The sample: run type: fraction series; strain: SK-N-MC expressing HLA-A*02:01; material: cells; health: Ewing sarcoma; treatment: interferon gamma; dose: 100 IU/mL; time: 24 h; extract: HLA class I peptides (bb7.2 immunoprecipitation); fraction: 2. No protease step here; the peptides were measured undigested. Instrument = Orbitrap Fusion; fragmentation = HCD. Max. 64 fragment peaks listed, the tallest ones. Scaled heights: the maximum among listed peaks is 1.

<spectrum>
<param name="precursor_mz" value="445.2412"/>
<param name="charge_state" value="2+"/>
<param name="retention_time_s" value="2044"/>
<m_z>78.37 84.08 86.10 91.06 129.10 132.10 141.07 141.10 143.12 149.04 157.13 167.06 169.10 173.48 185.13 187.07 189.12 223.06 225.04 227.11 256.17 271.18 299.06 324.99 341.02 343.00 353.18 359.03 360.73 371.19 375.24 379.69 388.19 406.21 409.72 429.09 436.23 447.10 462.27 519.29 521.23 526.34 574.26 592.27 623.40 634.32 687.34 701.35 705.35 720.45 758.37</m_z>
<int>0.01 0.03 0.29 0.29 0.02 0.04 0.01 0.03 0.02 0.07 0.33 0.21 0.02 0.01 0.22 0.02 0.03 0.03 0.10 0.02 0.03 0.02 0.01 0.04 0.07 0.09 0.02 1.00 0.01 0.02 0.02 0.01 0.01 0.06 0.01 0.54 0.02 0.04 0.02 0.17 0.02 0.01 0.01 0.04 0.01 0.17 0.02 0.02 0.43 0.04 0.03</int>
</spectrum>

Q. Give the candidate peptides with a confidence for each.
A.
1) ALADGSSRL (confidence 99%)

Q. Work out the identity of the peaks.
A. immonium L/I = 86.10; y1+ = 132.10; a2+ = 157.13; b2+ = 185.13; b3+ = 256.17; y2-NH3+ = 271.18; y7++ = 353.18; b4+ = 371.19; y3+ = 375.24; b8++ = 379.69; GSSR internal = 388.19; y8++ = 409.72; p-H2O++ = 436.23; y4+ = 462.27; y5+ = 519.29; y6+ = 634.32; y7-H2O+ = 687.34; y7+ = 705.35